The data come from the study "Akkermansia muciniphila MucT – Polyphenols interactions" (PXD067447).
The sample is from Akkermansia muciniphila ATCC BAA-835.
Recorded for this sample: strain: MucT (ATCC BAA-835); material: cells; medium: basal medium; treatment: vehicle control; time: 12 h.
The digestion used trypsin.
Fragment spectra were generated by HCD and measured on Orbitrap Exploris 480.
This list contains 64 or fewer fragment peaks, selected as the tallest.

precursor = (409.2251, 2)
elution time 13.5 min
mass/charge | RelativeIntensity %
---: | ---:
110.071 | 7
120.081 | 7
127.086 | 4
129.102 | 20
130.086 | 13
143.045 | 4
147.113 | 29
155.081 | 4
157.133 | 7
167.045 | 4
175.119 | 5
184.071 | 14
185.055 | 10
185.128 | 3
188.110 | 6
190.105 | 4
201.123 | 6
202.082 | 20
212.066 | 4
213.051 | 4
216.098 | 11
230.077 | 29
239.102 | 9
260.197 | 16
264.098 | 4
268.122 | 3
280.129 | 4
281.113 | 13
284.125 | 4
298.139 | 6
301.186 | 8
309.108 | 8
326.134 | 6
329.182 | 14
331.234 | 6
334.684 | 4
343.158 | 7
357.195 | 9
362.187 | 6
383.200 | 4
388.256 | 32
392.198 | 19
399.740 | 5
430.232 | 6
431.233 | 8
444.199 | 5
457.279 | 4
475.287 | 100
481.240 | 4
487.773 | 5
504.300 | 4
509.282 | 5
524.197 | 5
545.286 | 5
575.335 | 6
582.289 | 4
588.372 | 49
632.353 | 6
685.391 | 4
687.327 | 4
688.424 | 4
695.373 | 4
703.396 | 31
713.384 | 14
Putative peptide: NDLSGAIK (confidence 99%)
Mods: none
Backbone bonds with an ion: 7 of 7
Species: Akkermansia muciniphila
Order taken from the database: none
Ion assignments:
m/z 129.10: y1-H2O
m/z 130.09: y1-NH3
m/z 147.11: y1
m/z 157.13: int(AI-CO)
m/z 185.13: int(AI)
m/z 201.12: int(LS)
m/z 202.08: a2
m/z 212.07: b2-H2O
m/z 213.05: b2-NH3
m/z 216.10: int(SGA)
m/z 230.08: b2
m/z 260.20: y2
m/z 326.13: b3-NH3
m/z 329.18: int(LSGA)
m/z 331.23: y3
m/z 343.16: b3
m/z 388.26: y4
m/z 457.28: y5-H2O
m/z 475.29: y5
m/z 588.37: y6
m/z 685.39: y7-H2O
m/z 703.40: y7